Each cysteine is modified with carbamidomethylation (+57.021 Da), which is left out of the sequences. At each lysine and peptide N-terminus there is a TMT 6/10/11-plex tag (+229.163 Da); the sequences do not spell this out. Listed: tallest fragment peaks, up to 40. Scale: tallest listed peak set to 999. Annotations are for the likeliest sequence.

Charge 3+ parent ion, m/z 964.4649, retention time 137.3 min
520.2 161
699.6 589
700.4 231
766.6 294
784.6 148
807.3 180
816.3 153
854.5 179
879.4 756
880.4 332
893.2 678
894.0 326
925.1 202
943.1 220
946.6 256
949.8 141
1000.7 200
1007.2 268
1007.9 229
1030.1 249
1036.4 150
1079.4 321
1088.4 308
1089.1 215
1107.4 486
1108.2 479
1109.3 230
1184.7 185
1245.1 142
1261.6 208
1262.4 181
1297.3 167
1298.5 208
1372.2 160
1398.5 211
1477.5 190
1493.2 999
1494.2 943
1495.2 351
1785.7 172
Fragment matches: y9 1036.4; y11 1297.3; y16++ 893.2; y18++ 1007.2; b6 879.4; b10 1261.6; b11 1398.5; b11++ 699.6; b18++ 1079.4; a3 520.2; y14-NH3++ or y14-H2O++ 807.3; y7-H2O or y14++ 816.3; b8 or y20++ 1107.4; b6 iso1 880.4; b10 iso1 1262.4
Likeliest peptide: GFNMSIPMPGHPVNFSDVTMEQAR [very likely]
Modifications: only the fixed ones
Formula: C123[13C]4H196N33[15N]O37S3
Explained intensity: 40%
Backbone bonds with an ion: 7 of 23
Protein: Ubiquitin-like modifier-activating enzyme ATG7 (Atg7, Q9D906)
Protein positions: 428-451
Stretches of unproven order: G1-I6, P7-M8, P9-G10, P12-V13, N14-F15, S16-V18, T19-R24

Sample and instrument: The study covers Homo sapiens and Mus musculus. The sample: material: hippocampus; tmt channels: Ubqln2 knockout and wild type littermates mixed; method: TMT10-plex SPS-MS3, Orbitrap Fusion; fraction: 2. Enzyme: trypsin. Fragmented by CID. Fragment masses are of low resolution, good to about 0.5 m/z.